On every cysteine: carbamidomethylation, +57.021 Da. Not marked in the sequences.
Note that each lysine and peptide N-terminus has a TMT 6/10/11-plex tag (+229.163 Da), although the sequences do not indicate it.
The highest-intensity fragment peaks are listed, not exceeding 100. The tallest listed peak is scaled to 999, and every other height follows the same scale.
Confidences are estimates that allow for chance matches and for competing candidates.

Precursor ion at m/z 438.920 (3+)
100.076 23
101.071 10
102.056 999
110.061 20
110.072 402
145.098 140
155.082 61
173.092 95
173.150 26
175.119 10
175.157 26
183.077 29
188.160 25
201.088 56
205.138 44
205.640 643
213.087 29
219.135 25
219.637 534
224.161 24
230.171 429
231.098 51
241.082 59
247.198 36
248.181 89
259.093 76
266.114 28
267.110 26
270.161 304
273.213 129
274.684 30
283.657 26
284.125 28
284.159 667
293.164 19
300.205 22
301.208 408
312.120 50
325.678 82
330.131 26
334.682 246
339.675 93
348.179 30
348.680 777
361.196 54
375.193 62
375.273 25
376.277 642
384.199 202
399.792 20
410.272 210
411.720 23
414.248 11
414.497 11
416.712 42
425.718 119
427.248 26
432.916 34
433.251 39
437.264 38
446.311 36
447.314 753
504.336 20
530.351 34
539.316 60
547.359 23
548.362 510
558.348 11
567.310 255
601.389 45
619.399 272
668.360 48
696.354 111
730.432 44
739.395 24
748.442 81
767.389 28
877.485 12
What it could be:
* AHEEATAK, 0.99
Modified residues: only the fixed ones
Calculated monoisotopic mass: 1313.7345 Da
Matched intensity: 81%
Cleavages seen: 7 of 7
Species: Oreochromis niloticus
Residues the ladder does not order: none
Ion assignments: 102.06: imm(E) | 348.68: b4²⁺ | 447.31: y2 | 284.16: b3²⁺ | 376.28: y1 | 219.64: b2²⁺ | 548.36: y3 | 230.17: whole tag | 301.21: b1 | 110.07: imm(H) | 619.40: y4 | 567.31: b3 | 410.27: a2 | 384.20: b5²⁺ | 145.10: internal-AT-CO | 273.21: a1 | 425.72: b6-H2O²⁺ | 696.35: b4 | 173.09: internal-AT | 339.68: b4-H2O²⁺ | 748.44: y5 | 259.09: internal-EE | 375.19: b5-H2O²⁺ | 155.08: internal-AT-H2O | 539.32: a3 | 241.08: internal-EE-H2O | 201.09: internal-EA | 231.10: internal-EE-CO | 312.12: internal-EEA-H2O | 668.36: a4 | 601.39: y4-H2O | 730.43: y5-H2O | 433.25: precursor-H2O³⁺ iso1 | 432.92: precursor-H2O³⁺ | 530.35: y3-H2O | 274.68: y3²⁺ | 183.08: internal-EA-H2O | 767.39: b5 | 330.13: internal-EEA | 267.11: internal-HE | 739.40: a5 | 224.16: y2²⁺ | 293.16: y6³⁺ | 877.49: y6

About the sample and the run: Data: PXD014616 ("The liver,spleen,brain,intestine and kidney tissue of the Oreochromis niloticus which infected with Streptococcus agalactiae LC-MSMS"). The specimen is from Oreochromis niloticus niloticus. Recorded for this sample: fraction: 5. enzyme=trypsin. Which instrument and fragmentation? Q Exactive and HCD.